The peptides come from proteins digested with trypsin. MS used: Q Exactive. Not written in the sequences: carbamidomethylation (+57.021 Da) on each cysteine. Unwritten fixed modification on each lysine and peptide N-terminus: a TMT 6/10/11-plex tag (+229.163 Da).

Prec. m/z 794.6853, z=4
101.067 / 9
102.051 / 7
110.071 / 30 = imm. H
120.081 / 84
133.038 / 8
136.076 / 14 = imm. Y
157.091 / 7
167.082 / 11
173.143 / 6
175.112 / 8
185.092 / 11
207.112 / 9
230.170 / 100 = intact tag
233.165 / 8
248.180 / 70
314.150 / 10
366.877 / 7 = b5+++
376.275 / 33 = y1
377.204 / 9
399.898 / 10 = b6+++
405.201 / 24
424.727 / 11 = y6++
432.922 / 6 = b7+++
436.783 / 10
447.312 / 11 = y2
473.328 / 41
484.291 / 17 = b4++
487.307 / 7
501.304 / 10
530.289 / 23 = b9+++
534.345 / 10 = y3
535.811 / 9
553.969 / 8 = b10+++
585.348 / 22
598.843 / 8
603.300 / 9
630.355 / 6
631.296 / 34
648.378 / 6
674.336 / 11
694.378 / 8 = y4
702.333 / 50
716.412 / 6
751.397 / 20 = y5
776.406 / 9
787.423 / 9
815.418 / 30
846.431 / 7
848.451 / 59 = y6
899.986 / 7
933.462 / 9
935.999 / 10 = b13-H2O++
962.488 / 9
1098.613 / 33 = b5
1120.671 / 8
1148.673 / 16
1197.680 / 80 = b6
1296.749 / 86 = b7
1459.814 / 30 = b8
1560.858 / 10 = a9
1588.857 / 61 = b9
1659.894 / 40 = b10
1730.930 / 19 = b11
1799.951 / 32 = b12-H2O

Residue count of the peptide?
A total of 23 residues.

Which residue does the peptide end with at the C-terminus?
That is lysine (K).

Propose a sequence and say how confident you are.
NKHEMVVYEAASAIVNLPGCSAK (near certain, 99%)

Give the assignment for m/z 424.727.
Assignment for m/z 424.727: y6++, i.e. the last 6 residues (PGCSAK), charge 2+.

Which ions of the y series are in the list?
y1, y2, y3, y4, y5 and y6.